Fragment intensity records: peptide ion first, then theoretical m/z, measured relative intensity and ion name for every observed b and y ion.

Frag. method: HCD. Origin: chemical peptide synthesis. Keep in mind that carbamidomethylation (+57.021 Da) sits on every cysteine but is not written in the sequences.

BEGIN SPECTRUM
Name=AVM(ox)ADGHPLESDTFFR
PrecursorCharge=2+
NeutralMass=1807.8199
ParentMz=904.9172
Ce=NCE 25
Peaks
(1111.542,100) [y9];
(698.293,60) [b7];
(570.303,20) [y4];
(819.865,20) [y14^2];
(653.315,10) [y11^2];
(772.362,10) [y6];
(1305.622,10) [y11]
END SPECTRUM

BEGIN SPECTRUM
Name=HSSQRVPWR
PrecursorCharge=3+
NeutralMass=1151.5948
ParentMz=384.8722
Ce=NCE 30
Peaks
(508.275,100) [y8^2];
(458.251,26) [y3];
(464.759,19) [y7^2];
(175.119,16) [y1];
(557.319,9) [y4];
(225.098,6) [b2];
(298.649,6) [b5^2];
(361.198,3) [y2];
(229.629,2) [y3^2];
(348.183,2) [b6^2];
(421.243,2) [y6^2];
(440.189,2) [b4];
(312.130,1) [b3];
(396.709,1) [b7^2];
(489.749,1) [b8^2]
END SPECTRUM

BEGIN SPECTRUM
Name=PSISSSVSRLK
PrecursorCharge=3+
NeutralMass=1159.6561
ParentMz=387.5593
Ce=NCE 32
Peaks
(503.330,100) [y4];
(863.495,75) [y8];
(602.398,36) [y5];
(689.430,33) [y6];
(185.092,29) [b2];
(776.462,27) [y7];
(147.113,23) [y1];
(432.251,14) [y8^2];
(260.197,9) [y2];
(385.208,9) [b4];
(388.735,9) [y7^2];
(298.176,8) [b3];
(345.219,7) [y6^2];
(252.169,6) [y4^2];
(416.298,6) [y3];
(301.703,5) [y5^2];
(532.309,3) [y10^2];
(472.240,2) [b5];
(488.793,2) [y9^2]
END SPECTRUM

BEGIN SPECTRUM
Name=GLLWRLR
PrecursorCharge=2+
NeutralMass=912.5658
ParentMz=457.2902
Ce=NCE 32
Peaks
(175.119,100) [y1];
(171.113,50) [b2];
(372.237,38) [y5^2];
(626.377,38) [b5];
(288.203,25) [y2];
(630.383,25) [y4];
(284.197,12) [b3];
(315.695,12) [y4^2];
(739.461,12) [b6];
(743.468,12) [y5]
END SPECTRUM

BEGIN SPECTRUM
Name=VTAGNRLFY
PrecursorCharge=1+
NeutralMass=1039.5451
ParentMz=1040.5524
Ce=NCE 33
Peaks
(599.326,100) [b6];
(859.478,42) [b8];
(712.410,23) [b7];
(598.335,14) [y4];
(840.436,13) [y7];
(443.225,11) [b5];
(201.123,8) [b2];
(769.399,7) [y6];
(329.150,6) [y2];
(442.234,6) [y3]
END SPECTRUM

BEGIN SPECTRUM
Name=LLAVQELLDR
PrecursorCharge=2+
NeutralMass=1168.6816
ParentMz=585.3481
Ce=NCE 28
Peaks
(943.521,100) [y8];
(773.415,62) [y6];
(227.175,55) [b2];
(298.213,40) [b3];
(872.484,35) [y7];
(645.357,24) [y5];
(516.314,12) [y4];
(403.230,10) [y3];
(290.146,8) [y2];
(528.806,8) [y9^2];
(387.211,7) [y6^2];
(397.281,7) [b4];
(175.119,6) [y1];
(1056.605,6) [y9];
(436.745,5) [y7^2];
(472.264,4) [y8^2];
(654.382,3) [b6];
(525.340,2) [b5];
(767.466,2) [b7]
END SPECTRUM

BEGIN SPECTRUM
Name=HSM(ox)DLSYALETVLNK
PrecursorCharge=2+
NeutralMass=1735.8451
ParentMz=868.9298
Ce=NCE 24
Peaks
(374.240,100) [y3];
(261.156,96) [y2];
(225.098,84) [b2];
(1137.615,53) [y10];
(1512.761,51) [y13];
(147.113,45) [y1];
(632.779,45) [b11^2];
(574.356,43) [y5];
(1476.704,43) [b13];
(600.245,41) [b5];
(1034.461,41) [b9];
(1264.551,37) [b11];
(816.483,35) [y7];
(487.161,33) [b4];
(921.377,33) [b8];
(1163.504,33) [b10];
(1250.699,33) [y11];
(1599.793,33) [y14];
(887.520,31) [y8];
(1363.620,31) [b12];
(1050.583,27) [y9];
(1590.747,27) [b14];
(473.308,25) [y4];
(687.277,25) [b6];
(703.398,25) [y6];
(850.340,22) [b7];
(1365.726,22) [y12];
(800.400,16) [y14^2];
(372.134,12) [b3];
(461.192,12) [b8^2];
(582.255,12) [b10^2];
(517.734,10) [b9^2]
END SPECTRUM

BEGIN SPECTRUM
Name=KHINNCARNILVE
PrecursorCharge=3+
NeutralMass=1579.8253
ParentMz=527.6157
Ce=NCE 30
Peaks
(667.859,100) [b11^2];
(611.317,75) [b10^2];
(148.060,60) [y1];
(717.393,31) [b12^2];
(247.129,26) [y2];
(554.775,19) [b9^2];
(266.161,4) [b2];
(379.245,2) [b3]
END SPECTRUM

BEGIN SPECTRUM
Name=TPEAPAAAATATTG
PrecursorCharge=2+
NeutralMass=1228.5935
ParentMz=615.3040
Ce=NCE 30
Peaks
(177.087,100) [y2];
(780.389,76) [b9];
(709.352,71) [b8];
(399.187,67) [b4];
(638.314,52) [b7];
(328.150,47) [b3];
(278.135,40) [y3];
(199.108,36) [b2];
(881.436,29) [b10];
(952.473,26) [b11];
(567.277,17) [b6]
END SPECTRUM

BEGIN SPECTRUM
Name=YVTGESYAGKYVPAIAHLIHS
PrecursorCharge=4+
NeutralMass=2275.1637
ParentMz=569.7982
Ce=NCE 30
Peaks
(235.142,100) [y4^2];
(672.018,41) [y19^3];
(479.777,35) [y9^2];
(263.139,27) [b2];
(958.547,20) [y9];
(677.373,12) [y6];
(638.335,10) [y18^3];
(1056.500,10) [b10];
(243.109,9) [y2];
(606.336,9) [y5];
(303.672,5) [y5^2];
(703.401,5) [y13^2];
(738.920,5) [y14^2];
(863.967,5) [y16^2];
(339.190,4) [y6^2];
(469.277,4) [y4];
(576.314,4) [y16^3];
(790.457,4) [y7];
(356.193,3) [y3];
(395.732,3) [y7^2];
(528.753,3) [b10^2];
(619.328,3) [y17^3];
(705.041,3) [y20^3];
(820.451,3) [y15^2];
(861.494,3) [y8];
(364.187,2) [b3];
(956.999,2) [y18^2];
(547.303,1) [y15^3];
(928.489,1) [y17^2]
END SPECTRUM

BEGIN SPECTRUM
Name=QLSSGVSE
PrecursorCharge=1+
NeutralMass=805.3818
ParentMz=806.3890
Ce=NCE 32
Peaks
(242.150,100) [b2];
(235.092,96) [y2];
(473.235,44) [b5];
(329.182,42) [b3];
(572.304,28) [b6];
(565.246,22) [y6]
END SPECTRUM